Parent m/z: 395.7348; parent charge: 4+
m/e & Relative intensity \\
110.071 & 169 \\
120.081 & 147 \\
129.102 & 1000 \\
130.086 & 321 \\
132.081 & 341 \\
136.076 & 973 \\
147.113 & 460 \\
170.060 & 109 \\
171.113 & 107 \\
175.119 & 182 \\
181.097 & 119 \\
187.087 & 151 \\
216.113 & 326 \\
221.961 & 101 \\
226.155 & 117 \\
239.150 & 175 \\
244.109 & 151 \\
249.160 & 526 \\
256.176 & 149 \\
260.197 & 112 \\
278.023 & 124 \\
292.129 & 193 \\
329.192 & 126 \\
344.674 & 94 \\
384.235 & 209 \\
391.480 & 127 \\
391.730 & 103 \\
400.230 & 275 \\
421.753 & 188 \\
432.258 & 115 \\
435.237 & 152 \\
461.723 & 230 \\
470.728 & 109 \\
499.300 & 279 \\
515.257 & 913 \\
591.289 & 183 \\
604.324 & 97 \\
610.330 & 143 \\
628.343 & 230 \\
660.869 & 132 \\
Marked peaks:
m/z 147.11: y1 +K
m/z 260.20: y2 +L
m/z 421.75: y7++
m/z 256.18: b2 +VR
m/z 384.24: b3 +Q
m/z 610.33: b5 +PE
m/z 604.32: b10++
m/z 660.87: b11++ +L
m/z 129.10: y1-H2O
m/z 130.09: y1-NH3
m/z 239.15: b2-NH3
m/z 120.08: b2-NH3++
m/z 391.48: p-NH3++++
m/z 391.73: p-NH3++++ isotope
Best candidate: VRQPEKPKEDLLK (prob. 0.99)
Modifications: none; Formula: C70H122N20O21; Calculated mass: 1578.9093 Da; Mass error: +0.5 ppm; Bond coverage: 7 of 12; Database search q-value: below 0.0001; Neutral mass: 1578.910 Da

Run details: The study covers Homo sapiens and Mus musculus. Digestion: trypsin. Data acquired on Q Exactive.